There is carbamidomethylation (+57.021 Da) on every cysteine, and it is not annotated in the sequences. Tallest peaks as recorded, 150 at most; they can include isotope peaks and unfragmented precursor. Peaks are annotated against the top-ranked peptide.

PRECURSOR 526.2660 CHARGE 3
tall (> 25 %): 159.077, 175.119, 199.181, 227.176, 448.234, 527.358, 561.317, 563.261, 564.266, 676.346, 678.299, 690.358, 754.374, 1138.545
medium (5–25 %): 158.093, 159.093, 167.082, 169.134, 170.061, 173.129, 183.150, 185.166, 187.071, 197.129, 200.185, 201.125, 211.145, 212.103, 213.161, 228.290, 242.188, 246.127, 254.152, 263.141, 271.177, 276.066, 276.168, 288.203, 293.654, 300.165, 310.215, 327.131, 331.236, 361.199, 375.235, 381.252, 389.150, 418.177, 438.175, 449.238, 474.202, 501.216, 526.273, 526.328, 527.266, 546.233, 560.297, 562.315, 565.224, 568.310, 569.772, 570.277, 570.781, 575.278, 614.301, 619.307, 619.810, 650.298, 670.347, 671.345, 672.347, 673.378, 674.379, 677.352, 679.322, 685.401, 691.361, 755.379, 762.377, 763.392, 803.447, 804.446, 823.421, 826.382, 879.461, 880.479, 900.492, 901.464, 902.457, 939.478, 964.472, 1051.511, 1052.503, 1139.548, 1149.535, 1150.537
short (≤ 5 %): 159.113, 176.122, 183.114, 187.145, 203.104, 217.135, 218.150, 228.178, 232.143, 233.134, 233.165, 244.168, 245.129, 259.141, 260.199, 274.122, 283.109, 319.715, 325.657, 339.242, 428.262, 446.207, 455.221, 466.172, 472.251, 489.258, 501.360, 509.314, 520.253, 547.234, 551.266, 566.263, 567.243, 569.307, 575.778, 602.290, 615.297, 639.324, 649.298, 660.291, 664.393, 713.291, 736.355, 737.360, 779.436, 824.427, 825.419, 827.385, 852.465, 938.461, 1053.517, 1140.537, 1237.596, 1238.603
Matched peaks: 175.12 y1, 288.20 y2, 448.23 y3, 563.26 y4, 676.35 y5, 823.42 y6, 1149.54 y9, 575.28 y9(2+), 639.32 y10(2+), 187.07 b2, 754.37 b7, 158.09 y1-NH3, 271.18 y2-NH3, 546.23 y4-NH3, 566.26 y9-H2O(2+), 254.15 b5-H2O(2+), 159.08 a2, 327.13 int. PND, 339.24 int. LKP, 389.15 int. IDC, 474.20 int. PNDF, 176.12 y1 iso1, 449.24 y3 iso1, 547.23 y4-NH3 iso1, 564.27 y4 iso1, 575.78 y9(2+) iso1, 677.35 y5 iso1, 755.38 b7 iso1, 824.43 y6 iso1, 1150.54 y9 iso1
What it could be: {"GELKPNDFIDCIR": "secure"}
Modified residues: only the fixed ones; Calculated monoisotopic mass: 1575.7715 Da; Precursor mass error: +2.9 ppm; Matched intensity: 32%; Bond coverage: 9 of 12; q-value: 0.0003; Observed mass: 1575.776 Da

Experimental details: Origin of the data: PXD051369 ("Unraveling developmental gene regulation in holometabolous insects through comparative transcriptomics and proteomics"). Sample: Bombyx mori. The sample: material: whole animal; time: pupa, day 3 post-pupation; stage: pupa. Protein digestion was performed with trypsin. Instrument: Orbitrap Exploris 480 (fragmentation by HCD).